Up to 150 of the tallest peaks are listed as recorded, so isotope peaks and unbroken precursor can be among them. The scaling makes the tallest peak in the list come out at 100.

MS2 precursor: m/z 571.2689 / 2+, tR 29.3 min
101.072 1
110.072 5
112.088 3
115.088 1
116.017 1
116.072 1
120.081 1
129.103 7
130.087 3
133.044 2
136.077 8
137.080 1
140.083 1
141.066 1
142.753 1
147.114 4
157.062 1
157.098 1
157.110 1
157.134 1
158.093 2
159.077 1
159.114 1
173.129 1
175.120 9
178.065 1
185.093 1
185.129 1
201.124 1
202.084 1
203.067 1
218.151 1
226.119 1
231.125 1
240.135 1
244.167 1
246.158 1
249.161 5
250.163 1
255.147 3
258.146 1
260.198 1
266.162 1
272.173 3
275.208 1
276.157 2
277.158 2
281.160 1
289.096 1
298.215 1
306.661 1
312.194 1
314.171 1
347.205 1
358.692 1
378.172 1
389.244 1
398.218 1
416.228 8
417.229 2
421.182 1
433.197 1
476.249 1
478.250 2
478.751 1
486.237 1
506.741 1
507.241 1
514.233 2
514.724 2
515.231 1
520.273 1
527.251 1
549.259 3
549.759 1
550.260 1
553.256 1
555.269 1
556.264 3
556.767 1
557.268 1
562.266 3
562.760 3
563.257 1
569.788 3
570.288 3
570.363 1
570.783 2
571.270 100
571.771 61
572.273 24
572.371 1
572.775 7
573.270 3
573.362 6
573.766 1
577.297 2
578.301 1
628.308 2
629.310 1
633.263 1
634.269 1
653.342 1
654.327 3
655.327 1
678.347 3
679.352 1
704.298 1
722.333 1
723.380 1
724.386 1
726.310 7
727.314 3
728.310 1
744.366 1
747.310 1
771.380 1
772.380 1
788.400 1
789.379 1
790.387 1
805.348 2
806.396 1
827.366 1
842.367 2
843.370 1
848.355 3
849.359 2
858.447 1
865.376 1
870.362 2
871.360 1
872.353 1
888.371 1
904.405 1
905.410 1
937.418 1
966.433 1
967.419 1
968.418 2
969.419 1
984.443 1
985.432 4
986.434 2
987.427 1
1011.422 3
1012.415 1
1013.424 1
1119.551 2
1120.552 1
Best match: not identified
Precursor neutral mass: 1140.523 Da

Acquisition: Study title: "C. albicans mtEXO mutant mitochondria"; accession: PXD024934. The sample was prepared from Candida albicans. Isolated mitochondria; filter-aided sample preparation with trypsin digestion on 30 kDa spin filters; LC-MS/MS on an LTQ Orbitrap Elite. The sample: material: isolated mitochondria; extract: FASP trypsin digest. Proteins were digested with trypsin. Run on LTQ Orbitrap Elite, fragmented with HCD.